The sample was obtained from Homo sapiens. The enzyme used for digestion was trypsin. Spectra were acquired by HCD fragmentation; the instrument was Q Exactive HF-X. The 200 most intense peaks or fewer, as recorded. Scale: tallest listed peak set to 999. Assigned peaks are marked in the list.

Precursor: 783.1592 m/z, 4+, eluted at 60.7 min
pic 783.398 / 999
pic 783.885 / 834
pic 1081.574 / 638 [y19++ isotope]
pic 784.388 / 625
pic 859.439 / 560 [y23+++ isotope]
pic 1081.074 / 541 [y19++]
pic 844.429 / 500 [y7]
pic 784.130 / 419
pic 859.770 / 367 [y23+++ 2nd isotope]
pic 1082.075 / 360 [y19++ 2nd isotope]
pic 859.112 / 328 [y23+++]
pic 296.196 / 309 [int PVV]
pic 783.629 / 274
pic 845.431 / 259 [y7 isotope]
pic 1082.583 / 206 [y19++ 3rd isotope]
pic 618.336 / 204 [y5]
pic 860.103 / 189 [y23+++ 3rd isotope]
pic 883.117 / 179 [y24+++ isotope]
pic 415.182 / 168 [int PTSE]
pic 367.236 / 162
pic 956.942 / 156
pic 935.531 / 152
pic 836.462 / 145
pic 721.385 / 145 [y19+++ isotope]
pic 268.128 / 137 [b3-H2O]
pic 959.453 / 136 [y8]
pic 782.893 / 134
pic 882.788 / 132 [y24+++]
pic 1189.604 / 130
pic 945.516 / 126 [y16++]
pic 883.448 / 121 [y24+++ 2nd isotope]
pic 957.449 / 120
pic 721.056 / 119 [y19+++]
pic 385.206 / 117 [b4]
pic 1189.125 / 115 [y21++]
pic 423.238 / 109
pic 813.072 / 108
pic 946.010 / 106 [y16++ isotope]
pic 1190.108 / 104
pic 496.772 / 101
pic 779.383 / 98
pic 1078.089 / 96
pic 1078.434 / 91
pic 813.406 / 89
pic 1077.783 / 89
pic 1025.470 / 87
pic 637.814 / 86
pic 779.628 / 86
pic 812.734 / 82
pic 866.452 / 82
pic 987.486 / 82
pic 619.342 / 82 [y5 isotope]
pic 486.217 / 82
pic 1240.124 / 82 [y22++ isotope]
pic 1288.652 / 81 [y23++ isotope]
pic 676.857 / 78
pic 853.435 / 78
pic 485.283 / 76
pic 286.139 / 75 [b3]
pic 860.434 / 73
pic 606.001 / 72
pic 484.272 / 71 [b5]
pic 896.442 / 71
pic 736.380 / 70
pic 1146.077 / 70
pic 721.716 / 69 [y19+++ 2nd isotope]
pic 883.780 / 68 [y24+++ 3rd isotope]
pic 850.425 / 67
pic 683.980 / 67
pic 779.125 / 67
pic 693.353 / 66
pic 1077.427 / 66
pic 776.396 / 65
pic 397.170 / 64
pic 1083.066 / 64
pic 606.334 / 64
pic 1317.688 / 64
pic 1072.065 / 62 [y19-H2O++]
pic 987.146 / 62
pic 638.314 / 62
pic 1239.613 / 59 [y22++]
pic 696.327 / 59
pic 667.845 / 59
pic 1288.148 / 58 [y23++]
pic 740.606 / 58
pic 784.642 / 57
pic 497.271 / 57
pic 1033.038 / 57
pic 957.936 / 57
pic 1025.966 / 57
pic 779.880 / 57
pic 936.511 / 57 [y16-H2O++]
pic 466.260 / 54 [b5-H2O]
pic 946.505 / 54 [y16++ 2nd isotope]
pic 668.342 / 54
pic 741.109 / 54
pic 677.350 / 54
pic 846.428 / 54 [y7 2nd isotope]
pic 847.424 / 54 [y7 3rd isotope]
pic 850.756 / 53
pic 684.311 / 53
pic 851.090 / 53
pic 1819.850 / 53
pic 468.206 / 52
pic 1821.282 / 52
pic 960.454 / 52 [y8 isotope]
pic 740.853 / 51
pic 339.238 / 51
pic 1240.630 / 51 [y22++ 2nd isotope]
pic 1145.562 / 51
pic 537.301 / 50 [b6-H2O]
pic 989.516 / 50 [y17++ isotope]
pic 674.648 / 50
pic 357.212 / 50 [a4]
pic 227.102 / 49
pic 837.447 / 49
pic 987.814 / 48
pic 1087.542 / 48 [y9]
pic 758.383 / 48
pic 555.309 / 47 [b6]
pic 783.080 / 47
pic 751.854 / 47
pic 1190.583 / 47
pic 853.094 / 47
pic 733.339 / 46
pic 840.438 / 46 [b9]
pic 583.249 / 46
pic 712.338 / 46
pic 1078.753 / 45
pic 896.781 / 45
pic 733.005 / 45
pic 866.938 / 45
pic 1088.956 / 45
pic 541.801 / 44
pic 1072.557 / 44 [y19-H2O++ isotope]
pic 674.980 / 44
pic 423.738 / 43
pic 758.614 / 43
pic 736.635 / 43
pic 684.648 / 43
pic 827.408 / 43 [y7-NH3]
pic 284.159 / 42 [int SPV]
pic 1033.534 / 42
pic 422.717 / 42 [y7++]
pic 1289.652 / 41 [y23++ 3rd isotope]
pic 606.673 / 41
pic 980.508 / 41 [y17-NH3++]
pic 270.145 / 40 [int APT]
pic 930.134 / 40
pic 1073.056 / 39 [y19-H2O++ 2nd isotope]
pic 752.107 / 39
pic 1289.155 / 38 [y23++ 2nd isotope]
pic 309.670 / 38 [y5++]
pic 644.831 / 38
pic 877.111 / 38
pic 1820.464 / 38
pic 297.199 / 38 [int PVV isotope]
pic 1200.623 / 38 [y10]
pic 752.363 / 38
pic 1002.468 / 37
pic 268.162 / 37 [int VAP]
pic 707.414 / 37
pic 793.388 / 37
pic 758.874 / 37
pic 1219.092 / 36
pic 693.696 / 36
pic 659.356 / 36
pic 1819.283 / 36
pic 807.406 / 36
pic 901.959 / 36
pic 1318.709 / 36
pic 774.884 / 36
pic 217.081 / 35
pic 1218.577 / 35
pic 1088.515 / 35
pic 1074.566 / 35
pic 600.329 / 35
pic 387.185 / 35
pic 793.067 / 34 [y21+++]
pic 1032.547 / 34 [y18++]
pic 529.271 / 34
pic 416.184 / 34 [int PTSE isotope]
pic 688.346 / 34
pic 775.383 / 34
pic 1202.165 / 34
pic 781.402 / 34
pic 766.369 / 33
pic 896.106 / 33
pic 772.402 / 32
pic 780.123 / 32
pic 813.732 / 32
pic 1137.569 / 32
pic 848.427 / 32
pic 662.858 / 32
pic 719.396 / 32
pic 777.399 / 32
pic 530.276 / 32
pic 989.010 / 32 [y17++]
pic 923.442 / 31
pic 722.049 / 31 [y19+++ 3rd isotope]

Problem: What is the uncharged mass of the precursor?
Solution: Subtract 1.00728 from the m/z and multiply the result by 4: 3128.608 Da.

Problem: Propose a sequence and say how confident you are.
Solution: TSPVVAPTSEPSSPLHTQLLKDPEPAFQR (confidence 0.99)

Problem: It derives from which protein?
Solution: SLIT-ROBO Rho GTPase-activating protein 2 (SRGAP2, O75044), residues 982 to 1010.